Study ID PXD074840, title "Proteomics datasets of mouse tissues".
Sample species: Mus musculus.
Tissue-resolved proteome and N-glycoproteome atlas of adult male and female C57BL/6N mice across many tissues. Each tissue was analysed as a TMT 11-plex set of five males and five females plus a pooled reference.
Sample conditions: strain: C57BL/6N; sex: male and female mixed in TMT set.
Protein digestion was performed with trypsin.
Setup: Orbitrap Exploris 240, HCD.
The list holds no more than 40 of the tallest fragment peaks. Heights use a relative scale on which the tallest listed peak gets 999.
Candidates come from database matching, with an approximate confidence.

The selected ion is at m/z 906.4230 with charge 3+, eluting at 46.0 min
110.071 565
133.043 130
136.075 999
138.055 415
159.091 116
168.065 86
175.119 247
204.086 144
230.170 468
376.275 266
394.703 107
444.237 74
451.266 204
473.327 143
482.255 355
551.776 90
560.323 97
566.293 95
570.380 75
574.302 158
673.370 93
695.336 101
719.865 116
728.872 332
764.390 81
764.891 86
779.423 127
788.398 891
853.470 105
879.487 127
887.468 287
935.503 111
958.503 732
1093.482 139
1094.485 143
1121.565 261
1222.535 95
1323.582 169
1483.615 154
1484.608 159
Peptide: (+229.16)-SQEVDVAYIC(+57.02)TESSSHEDYIR (confidence 99%)
Formula: C112[13C]4H178N29[15N]O43S | Mass error: -0.6 ppm | Matched intensity: 67% | Backbone bonds with an ion: 14 of 20 | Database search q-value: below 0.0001 | Species: Mus musculus
Annotated peaks:
110.071 565 H immonium
133.043 130 C(cam) immonium
136.075 999 Y immonium
138.055 415 n/a
159.091 116 n/a
168.065 86 n/a
175.119 247 y(1)
204.086 144 n/a
230.170 468 intact tag
376.275 266 n/a
394.703 107 n/a
444.237 74 n/a
451.266 204 y(3)
473.327 143 n/a
482.255 355 n/a
551.776 90 n/a
560.323 97 n/a
566.293 95 y(4)
570.380 75 n/a
574.302 158 b(3)
673.370 93 b(4)
695.336 101 y(5)
719.865 116 n/a
728.872 332 n/a
764.390 81 n/a
764.891 86 n/a
779.423 127 n/a
788.398 891 b(5)
853.470 105 n/a
879.487 127 n/a
887.468 287 b(6)
935.503 111 n/a
958.503 732 b(7)
1093.482 139 y(9)
1094.485 143 y(9) 13C
1121.565 261 b(8)
1222.535 95 y(10)
1323.582 169 y(11)
1483.615 154 y(12)
1484.608 159 y(12) 13C